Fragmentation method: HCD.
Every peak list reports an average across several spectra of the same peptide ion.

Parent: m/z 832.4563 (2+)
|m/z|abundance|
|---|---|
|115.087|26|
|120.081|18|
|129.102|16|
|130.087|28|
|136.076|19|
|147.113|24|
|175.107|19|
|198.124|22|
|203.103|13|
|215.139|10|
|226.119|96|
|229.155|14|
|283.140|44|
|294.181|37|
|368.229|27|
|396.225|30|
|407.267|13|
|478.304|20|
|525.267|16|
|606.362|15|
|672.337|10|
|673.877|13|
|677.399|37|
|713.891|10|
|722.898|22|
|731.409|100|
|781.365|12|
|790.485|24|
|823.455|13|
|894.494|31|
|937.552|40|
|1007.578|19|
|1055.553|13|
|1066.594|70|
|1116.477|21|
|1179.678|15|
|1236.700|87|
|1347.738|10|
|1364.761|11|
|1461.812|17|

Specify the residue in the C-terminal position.
Lysine [K].

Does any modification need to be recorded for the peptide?
The answer is no.

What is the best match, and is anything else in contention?
TTPQGIEFLAQALFK
P(correct): 0.99

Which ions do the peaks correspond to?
{"F immonium": 120.081, "y1-H2O": 129.102, "y1-NH3": 130.087, "y1": 147.113, "a2": 175.107, "int. PQ-CO": 198.124, "b2": 203.103, "int. PQ": 226.119, "int. PQG": 283.140, "y2": 294.181, "int. PQGI": 396.225, "y3": 407.267, "y4": 478.304, "int. PQGIE": 525.267, "y5": 606.362, "int. PQGIEF": 672.337, "y12-H2O^2": 673.877, "y6": 677.399, "y13-NH3^2": 722.898, "y13^2": 731.409, "y7": 790.485, "precursor-H2O^2": 823.455, "y8": 937.552, "y9": 1066.594, "y10": 1179.678, "y11": 1236.700, "y12-NH3": 1347.738, "y12": 1364.761, "y13": 1461.812}